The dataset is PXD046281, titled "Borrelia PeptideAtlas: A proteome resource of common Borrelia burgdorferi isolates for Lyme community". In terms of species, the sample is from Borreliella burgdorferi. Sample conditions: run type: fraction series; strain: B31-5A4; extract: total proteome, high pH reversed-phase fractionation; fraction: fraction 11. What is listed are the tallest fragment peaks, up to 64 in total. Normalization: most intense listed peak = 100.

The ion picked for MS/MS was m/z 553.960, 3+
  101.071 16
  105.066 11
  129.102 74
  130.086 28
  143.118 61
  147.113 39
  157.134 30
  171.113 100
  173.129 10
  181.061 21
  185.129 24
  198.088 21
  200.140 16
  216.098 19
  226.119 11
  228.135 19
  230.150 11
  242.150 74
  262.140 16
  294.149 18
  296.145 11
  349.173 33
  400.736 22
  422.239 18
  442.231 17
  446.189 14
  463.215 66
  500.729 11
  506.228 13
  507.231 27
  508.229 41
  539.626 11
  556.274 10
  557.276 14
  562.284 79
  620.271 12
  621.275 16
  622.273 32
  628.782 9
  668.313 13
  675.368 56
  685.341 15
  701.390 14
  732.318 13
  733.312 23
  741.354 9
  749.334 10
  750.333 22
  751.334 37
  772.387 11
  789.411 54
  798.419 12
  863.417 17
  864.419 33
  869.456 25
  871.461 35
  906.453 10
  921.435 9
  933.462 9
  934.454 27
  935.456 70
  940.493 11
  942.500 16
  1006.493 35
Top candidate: (+42.01)-SQKKENLNLVNSDK as its M+1 isotope - 30%; (+42.01)-SQ(+0.98)KKENLNLVNSDK - 30%; (+42.01)-SQKKEN(+0.98)LNLVNSDK - 30%
Neutral mass: 1658.858 Da (M+1 peak)
Assignments, taking the likeliest candidate:
147.113 → y1 +K
262.140 → y2 +D
349.173 → y3 +S
463.215 → y4 +N
562.284 → y5 +V
675.368 → y6 +L
789.411 → y7 +N
701.390 → y12++
129.102 → y1-H2O
130.086 → y1-NH3
446.189 → y4-NH3
772.387 → y7-NH3
101.071 → imm Q